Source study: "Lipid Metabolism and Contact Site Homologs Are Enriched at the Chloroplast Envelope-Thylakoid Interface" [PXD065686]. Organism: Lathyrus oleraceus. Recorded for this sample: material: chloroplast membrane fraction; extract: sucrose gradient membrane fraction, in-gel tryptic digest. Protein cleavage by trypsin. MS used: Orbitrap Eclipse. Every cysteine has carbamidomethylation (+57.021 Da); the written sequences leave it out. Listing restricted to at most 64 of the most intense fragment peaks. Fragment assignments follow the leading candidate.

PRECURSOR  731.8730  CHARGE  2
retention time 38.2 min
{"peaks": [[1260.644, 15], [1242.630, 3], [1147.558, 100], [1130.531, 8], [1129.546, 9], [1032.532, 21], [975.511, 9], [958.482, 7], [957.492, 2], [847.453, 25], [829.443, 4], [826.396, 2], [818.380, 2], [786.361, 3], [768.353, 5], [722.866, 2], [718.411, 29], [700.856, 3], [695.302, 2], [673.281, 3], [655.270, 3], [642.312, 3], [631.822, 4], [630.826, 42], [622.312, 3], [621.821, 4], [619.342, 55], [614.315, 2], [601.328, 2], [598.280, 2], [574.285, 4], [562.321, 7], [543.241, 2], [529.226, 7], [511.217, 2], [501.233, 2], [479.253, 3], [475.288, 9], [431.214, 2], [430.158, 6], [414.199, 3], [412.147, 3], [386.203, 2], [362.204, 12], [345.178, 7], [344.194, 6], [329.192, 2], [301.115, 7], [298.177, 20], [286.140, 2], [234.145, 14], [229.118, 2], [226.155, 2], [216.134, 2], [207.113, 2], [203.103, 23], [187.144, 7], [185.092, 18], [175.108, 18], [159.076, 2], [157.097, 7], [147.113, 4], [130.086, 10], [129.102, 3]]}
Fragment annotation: 147.11 y1; 234.15 y2; 362.20 y3; 475.29 y4; 562.32 y5; 619.34 y6; 718.41 y7; 847.45 y8; 975.51 y9; 1032.53 y10; 1147.56 y11; 574.29 y11²⁺; 1260.64 y12; 630.83 y12²⁺; 203.10 b2; 431.21 b4; 129.10 y1-H2O; 130.09 y1-NH3; 216.13 y2-H2O; 344.19 y3-H2O; 345.18 y3-NH3; 601.33 y6-H2O; 829.44 y8-H2O; 958.48 y9-NH3; 479.25 y9-H2O²⁺; 1129.55 y11-H2O; 1130.53 y11-NH3; 1242.63 y12-H2O; 621.82 y12-H2O²⁺; 622.31 y12-NH3²⁺; 185.09 b2-H2O; 298.18 b3-H2O; 598.28 b6-H2O; 826.40 b8-H2O; 175.11 a2; 722.87 precursor-H2O²⁺; 157.10 internal VG; 229.12 internal ID; 286.14 internal IDG; 301.12 internal DGQ; 386.20 internal GSIQ; 414.20 internal IDGQ; 430.16 internal DGQE
Top hit: TTIDGQEVGSIQSK (firm, 99%)
Calculated monoisotopic mass: 1461.7311 Da | Error: +0.2 ppm | Share of listed intensity explained: 89% | Bond coverage: 12 of 13 | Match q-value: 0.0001